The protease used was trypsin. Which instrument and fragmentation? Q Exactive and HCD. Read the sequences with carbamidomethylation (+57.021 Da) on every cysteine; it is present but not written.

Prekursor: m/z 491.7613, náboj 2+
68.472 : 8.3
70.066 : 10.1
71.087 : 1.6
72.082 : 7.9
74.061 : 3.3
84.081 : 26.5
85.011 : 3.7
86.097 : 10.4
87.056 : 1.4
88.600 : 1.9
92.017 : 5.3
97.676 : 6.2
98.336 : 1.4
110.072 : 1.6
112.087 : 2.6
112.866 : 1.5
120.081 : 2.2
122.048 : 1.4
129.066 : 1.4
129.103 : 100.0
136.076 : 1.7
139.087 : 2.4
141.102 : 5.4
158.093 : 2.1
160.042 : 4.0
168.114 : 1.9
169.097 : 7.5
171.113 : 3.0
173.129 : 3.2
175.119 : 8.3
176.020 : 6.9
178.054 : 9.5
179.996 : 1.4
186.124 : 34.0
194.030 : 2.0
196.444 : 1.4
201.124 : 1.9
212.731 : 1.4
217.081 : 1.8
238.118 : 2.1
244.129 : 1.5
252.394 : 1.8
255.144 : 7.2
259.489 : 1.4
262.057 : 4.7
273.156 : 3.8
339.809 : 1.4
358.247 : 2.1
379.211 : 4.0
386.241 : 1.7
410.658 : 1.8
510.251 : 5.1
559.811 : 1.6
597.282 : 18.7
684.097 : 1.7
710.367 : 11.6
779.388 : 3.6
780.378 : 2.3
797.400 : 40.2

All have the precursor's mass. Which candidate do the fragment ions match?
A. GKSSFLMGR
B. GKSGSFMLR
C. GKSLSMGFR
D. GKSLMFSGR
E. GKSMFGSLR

Answer: C, GKSLSMGFR. The number of matched b and y ions is 5 for A, 5 for B, 9 for C, 7 for D and 5 for E.

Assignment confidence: high
Peak assignments:
175.119,y1
379.211,y3
510.251,y4
597.282,y5
710.367,y6
797.400,y7
186.124,b2
273.156,b3
386.241,b4
158.093,y1-NH3
779.388,y7-H2O
780.378,y7-NH3
168.114,b2-H2O
169.097,b2-NH3
255.144,b3-H2O
358.247,a4
84.081,imm K-NH3
86.097,imm L/I
112.087,imm R-NH3
120.081,imm F